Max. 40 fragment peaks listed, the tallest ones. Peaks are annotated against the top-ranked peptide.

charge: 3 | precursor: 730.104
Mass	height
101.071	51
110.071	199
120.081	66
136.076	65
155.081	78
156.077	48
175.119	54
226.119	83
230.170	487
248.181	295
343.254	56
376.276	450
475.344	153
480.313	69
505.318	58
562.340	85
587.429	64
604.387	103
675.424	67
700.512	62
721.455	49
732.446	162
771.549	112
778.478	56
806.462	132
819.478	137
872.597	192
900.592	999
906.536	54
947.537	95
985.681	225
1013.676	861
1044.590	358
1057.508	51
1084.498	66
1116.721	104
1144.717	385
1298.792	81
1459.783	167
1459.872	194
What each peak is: 376.28 [y1 +K[TMT6plex]]; 475.34 [y2 +V]; 604.39 [y3 +E]; 675.42 [y4 +A]; 732.45 [y5 +G]; 819.48 [y6 +S]; 947.54 [y8 +GA]; 1044.59 [y9 +P]; 587.43 [b1 +[TMT6plex]-K[TMT6plex]]; 700.51 [b2 +I]; 771.55 [b3 +A]; 900.59 [b4 +E]; 1013.68 [b5 +L]; 1144.72 [b6 +M]; 1298.79 [b8 +PG]; 872.60 [a4]; 985.68 [a5]; 1116.72 [a6]; 155.08 [internal PG]; 226.12 [internal PGA]; 230.17 [cleaved tag]
Putative IDs:
  [TMT6plex]-K[TMT6plex]IAELMPGASGAEVK[TMT6plex] [0.99]
Calculated monoisotopic mass: 2187.2906 Da; Backbone bonds with an ion: 14 of 14; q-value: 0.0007; From protein: 26S proteasome regulatory subunit 8 (PSMC5, P62195); Taxon: Homo sapiens; Neutral mass: 2187.290 Da

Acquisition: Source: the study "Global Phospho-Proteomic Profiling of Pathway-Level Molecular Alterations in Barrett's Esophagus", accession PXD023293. In terms of species, the sample is from Homo sapiens. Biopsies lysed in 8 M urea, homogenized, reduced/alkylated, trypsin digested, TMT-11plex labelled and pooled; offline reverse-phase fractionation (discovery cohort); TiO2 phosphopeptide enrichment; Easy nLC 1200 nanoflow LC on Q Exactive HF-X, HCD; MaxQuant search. Protease used: trypsin. Source instrument: Q Exactive HF-X. These are deconvoluted peaks, so an ion of higher charge, the precursor included, can appear at its 1+ m/z.